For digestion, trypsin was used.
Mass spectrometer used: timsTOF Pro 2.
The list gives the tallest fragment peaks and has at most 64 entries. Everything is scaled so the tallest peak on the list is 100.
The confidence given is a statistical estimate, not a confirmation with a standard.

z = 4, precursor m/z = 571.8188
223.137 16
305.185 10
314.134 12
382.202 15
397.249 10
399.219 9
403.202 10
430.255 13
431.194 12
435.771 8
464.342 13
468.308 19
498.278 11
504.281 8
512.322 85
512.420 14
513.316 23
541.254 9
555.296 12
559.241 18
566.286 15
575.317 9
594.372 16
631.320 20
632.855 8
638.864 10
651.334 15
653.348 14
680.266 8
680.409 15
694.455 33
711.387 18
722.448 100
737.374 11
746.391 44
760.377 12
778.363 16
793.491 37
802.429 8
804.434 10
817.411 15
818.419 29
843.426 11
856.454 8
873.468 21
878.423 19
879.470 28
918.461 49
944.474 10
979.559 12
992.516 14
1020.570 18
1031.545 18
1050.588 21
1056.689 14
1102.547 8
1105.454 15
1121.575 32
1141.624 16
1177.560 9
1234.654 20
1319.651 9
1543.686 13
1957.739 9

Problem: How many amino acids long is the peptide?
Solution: Length: 21 residues.

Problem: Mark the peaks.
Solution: 722.448 [b_6], 512.322 [b_4], 746.391 [y_14++], 793.491 [b_7], 694.455 [a_6], 1121.575 [y_10], 873.468 [y_8], 1050.588 [b_10], 1234.654 [y_11], 382.202 [b_3-NH3], 653.348 [y_12++], 979.559 [b_9], 737.374 [y_14-H2O++], 397.249 [b_7++], 305.185 [b_5++], 802.429 [y_7], 632.855 [b_12++], 856.454 [y_8-NH3]

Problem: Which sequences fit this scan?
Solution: LRELPLAADALTFAEVSKDPK
Certainty: 0.99